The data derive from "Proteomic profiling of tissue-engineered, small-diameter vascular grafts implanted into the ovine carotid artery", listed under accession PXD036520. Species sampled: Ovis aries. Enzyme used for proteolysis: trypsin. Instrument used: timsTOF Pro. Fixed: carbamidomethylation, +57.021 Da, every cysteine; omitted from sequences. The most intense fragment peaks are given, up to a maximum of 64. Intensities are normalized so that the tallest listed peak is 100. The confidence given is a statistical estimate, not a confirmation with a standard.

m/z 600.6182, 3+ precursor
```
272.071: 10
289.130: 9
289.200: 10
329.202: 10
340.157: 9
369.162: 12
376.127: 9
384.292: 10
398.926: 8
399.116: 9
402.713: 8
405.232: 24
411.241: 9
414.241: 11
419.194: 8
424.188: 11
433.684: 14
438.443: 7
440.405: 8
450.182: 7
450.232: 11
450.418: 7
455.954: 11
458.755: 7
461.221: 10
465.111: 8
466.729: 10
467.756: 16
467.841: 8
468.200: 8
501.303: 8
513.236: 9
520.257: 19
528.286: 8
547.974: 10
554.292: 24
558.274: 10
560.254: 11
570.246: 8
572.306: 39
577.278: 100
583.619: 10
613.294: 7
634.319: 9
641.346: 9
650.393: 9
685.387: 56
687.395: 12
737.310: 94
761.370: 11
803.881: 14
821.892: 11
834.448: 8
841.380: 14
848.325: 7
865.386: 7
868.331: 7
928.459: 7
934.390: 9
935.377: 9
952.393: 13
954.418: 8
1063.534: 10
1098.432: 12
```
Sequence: TGDGKILYSQCGDVMR
Est. probability: 90%
Other possibilities: none
Modified residues: only the fixed ones
Formula: C74H122N22O26S2
Mass error: -0.8 ppm
Explained intensity: 54%
Bond coverage: 7 of 15
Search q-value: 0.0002
Precursor neutral mass: 1798.833 Da
Stretches of unproven order: T1-I6, S9-Q10, V14-R16
Assigned peaks:
```
272.071: 10 ?
289.130: 9 y2-NH3
289.200: 10 ?
329.202: 10 ?
340.157: 9 ?
369.162: 12 y6++
376.127: 9 SQC internal
384.292: 10 ?
398.926: 8 ?
399.116: 9 ?
402.713: 8 ?
405.232: 24 y3
411.241: 9 ?
414.241: 11 ?
419.194: 8 ?
424.188: 11 y7-H2O++
433.684: 14 ?
438.443: 7 ?
440.405: 8 ?
450.182: 7 ?
450.232: 11 ?
450.418: 7 ?
455.954: 11 ?
458.755: 7 ?
461.221: 10 ?
465.111: 8 ?
466.729: 10 ?
467.756: 16 ?
467.841: 8 ?
468.200: 8 ?
501.303: 8 ?
513.236: 9 ?
520.257: 19 y4
528.286: 8 ?
547.974: 10 ?
554.292: 24 b6-H2O
558.274: 10 ?
560.254: 11 y5-NH3
570.246: 8 ?
572.306: 39 b6
577.278: 100 y5
583.619: 10 ?
613.294: 7 ?
634.319: 9 ?
641.346: 9 ?
650.393: 9 ?
685.387: 56 b7
687.395: 12 ?
737.310: 94 y6
761.370: 11 ?
803.881: 14 ?
821.892: 11 ?
834.448: 8 ?
841.380: 14 y15-NH3++
848.325: 7 y7-NH3
865.386: 7 ?
868.331: 7 ?
928.459: 7 ?
934.390: 9 y8-H2O
935.377: 9 y8-NH3
952.393: 13 y8
954.418: 8 ?
1063.534: 10 b10
1098.432: 12 y9-NH3
```